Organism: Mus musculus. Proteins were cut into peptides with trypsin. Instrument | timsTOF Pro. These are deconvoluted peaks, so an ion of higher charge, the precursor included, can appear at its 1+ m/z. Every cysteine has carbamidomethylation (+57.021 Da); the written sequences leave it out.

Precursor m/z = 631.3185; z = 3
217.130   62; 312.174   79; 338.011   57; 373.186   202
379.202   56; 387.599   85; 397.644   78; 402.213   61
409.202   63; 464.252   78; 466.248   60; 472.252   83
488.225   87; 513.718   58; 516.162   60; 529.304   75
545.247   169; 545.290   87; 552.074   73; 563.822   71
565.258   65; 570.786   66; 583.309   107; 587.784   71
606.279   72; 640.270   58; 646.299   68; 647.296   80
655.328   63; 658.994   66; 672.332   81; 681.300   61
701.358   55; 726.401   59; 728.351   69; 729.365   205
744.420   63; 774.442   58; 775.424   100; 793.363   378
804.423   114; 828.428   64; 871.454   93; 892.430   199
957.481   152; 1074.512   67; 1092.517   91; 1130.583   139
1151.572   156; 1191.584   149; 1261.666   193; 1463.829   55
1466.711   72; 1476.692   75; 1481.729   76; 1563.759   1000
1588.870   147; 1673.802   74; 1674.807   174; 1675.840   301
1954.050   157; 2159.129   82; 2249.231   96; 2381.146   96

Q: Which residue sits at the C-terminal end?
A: Lysine, i.e. K.

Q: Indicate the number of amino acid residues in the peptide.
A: 17 amino acid residues.

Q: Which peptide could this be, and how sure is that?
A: LSQPFQVAEVFTGHM(+15.99)GK
Match confidence: high

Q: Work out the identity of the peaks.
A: {"488.225": "y4", "545.247": "y5", "646.299": "y6", "793.363": "y7", "892.430": "y8", "1092.517": "y10", "1191.584": "y11", "1466.711": "y13", "1563.759": "y14", "701.358": "b6", "871.454": "b8", "729.365": "y7-CH4SO", "828.428": "y8-CH4SO", "957.481": "y9-CH4SO", "1074.512": "y10-H2O", "587.784": "y11-NH3 2+", "1673.802": "y15-H2O", "1674.807": "y15-NH3", "409.202": "b4-NH3", "373.186": "internal-QPF", "472.252": "internal-PFQV", "672.332": "internal-PFQVAE"}

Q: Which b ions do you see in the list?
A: b6 and b8.

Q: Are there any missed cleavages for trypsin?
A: None.